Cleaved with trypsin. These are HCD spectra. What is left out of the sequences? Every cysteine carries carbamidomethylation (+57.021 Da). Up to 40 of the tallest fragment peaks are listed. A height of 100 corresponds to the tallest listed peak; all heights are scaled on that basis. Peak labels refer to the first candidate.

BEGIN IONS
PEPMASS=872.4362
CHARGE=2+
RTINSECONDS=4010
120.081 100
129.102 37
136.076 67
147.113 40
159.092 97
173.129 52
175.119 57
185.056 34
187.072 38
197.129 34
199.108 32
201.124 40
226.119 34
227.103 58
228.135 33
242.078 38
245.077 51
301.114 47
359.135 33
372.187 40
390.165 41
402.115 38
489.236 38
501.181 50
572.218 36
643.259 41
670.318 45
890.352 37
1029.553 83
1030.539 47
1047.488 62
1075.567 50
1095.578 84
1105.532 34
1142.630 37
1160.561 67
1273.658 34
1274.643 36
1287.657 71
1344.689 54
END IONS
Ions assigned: 147.113 [y1]; 1047.488 [y9]; 1160.561 [y10]; 1273.658 [y11]; 1344.689 [y12]; 187.072 [b2]; 301.114 [b3]; 129.102 [y1-H2O]
Peptide candidates:
* GENVAIIGEIDEELDK (good)
Modifications: none
Calculated monoisotopic mass: 1742.8574 Da
Mass error: +0.2 ppm
Explained intensity: 19%
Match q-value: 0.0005
Precursor neutral mass: 1742.858 Da
Residues the ladder does not order: G1-E2, G8-D15